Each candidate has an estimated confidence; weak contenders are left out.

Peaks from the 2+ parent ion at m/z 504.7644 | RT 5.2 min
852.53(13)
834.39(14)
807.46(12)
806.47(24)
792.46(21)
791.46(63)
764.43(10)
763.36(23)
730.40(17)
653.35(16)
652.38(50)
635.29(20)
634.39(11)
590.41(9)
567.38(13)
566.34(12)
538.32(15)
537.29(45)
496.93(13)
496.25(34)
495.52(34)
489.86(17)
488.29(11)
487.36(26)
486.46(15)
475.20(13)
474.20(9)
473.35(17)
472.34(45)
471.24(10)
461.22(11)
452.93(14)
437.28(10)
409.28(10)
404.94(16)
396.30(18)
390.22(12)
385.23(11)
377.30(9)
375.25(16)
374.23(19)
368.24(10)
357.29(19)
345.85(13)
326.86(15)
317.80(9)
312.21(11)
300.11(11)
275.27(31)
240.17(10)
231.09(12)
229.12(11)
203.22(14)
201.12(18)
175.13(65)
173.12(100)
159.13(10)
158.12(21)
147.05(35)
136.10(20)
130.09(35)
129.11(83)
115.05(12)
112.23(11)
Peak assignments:
| m/z | ion |
|---|---|
| 175.13 | y1 +R |
| 374.23 | y3 +QA |
| 537.29 | y4 +Y |
| 652.38 | y5 +D |
| 326.86 | y5++ |
| 404.94 | y6++ +R |
| 461.22 | y7++ +I |
| 201.12 | b2 +SI |
| 357.29 | b3 +R |
| 472.34 | b4 +D |
| 635.29 | b5 +Y |
| 763.36 | b6 +Q |
| 834.39 | b7 +A |
| 158.12 | y1-NH3 |
| 229.12 | y2-NH3 |
| 173.12 | a2 |
| 495.52 | parent-H2O++ |
| 136.10 | Imm-Y |
| 473.35 | b4 iso1 |
| 538.32 | y4 iso1 |
| 653.35 | y5 iso1 |
| 764.43 | b6 iso1 |
Plausible peptides:
1) SIRDYQAR: 0.99
Mods: none; Elemental formula: C42H69N15O14; Calculated mass: 1007.5148 Da; Precursor error: -0.6 ppm; Matched intensity: 45%; Backbone bonds with an ion: 7 of 7; Protein: Maltodextrin phosphorylase (malP, P00490); Residues: 784-791; Protein's organism: Escherichia coli; Neutral mass: 1007.514 Da

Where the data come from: The sample was sourced from Escherichia coli. Sample details: material: cell pellet; medium: Mueller-Hinton II broth; time: overnight culture. The proteins had been digested by trypsin. Mass spectrometer Orbitrap Fusion Lumos, fragmentation HCD. Fragment m/z values are accurate only to about 0.5.